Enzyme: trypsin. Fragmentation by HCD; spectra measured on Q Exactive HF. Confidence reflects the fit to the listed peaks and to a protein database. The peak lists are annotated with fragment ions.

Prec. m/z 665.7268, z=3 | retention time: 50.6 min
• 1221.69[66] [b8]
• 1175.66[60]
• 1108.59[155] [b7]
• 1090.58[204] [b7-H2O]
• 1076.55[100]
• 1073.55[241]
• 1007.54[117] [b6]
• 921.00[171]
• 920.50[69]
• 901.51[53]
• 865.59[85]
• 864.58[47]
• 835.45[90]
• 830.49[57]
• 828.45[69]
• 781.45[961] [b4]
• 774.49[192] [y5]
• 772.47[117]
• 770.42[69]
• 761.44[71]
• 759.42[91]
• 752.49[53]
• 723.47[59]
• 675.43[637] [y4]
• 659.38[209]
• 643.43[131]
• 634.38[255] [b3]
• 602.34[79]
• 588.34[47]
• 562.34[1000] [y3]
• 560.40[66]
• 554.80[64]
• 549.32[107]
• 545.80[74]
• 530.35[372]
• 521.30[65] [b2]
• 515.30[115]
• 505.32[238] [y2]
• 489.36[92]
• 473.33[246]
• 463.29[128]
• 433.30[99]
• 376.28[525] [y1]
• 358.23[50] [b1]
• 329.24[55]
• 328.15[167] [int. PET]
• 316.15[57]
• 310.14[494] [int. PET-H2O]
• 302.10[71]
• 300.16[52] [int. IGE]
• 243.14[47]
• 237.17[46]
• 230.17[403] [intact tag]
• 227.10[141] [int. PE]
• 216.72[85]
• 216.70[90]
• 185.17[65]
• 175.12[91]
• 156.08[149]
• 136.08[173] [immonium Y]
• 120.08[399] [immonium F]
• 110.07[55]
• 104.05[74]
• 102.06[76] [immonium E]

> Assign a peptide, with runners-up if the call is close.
{"(+229.16)-QYLFPETLVIGEK(+229.16)": "99%"}

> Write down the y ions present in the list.
y1, y2, y3, y4 and y5.

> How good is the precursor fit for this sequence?
The m/z calculates to 665.7237, so the error is +4.6 ppm.